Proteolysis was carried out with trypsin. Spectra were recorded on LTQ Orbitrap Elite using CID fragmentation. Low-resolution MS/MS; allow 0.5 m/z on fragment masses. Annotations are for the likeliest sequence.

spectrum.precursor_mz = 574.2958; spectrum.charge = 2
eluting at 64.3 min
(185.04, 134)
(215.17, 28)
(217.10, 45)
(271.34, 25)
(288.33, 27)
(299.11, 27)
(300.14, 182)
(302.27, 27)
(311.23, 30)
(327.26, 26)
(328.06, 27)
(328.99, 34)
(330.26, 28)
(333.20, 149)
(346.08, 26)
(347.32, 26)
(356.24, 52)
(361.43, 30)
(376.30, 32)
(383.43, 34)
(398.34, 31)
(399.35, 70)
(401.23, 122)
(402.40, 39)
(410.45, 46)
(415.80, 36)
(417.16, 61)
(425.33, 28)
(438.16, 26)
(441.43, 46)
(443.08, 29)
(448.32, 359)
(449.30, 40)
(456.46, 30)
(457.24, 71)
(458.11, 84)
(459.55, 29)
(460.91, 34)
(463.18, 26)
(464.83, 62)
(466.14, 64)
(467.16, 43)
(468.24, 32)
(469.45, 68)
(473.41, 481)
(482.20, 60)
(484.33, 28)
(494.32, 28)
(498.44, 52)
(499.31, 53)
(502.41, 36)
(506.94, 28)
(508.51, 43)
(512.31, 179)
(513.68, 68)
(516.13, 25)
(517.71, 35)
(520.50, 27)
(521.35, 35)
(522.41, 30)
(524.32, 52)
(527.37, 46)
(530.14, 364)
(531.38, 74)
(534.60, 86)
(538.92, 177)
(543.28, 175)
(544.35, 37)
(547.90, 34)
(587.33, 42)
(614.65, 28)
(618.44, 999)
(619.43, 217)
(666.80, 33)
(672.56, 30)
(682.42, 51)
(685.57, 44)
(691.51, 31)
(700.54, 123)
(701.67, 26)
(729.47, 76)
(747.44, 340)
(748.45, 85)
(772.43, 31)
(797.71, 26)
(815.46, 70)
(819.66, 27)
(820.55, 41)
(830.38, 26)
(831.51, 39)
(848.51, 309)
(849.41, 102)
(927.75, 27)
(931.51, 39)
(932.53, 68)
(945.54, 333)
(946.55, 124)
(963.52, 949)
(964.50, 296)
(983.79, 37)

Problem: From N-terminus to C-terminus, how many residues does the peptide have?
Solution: The peptide has 11 residues.

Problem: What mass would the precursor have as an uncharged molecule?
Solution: Taking the proton mass 1.00728 off the m/z and then multiplying by 2 gives 1146.577 Da.

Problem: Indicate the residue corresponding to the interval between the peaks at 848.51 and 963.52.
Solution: Taking the difference yields 115.01, in agreement with aspartate (D), residue mass 115.03.

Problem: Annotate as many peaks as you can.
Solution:
y3 +SVK 333.20
y4 +D 448.32
y6 +GI 618.44
y7 +E 747.44
y8 +T 848.51
y9 +D 963.52
y10++ +L 538.92
b2 +AL 185.04
b3 +D 300.14
b4 +T 401.23
b6 +EG 587.33
b7 +I 700.54
b8 +D 815.46
y5-H2O 543.28
y7-H2O 729.47
y9-H2O++ 473.41
b5-H2O 512.31
b7-H2O 682.42
b4 13C 402.40
y4 13C 449.30
y6 13C 619.43
b7 13C 701.67
y7 13C 748.45
y8 13C 849.41
y9 13C 964.50

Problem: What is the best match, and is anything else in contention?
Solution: ALDTEGIDSVK (prob. 0.99)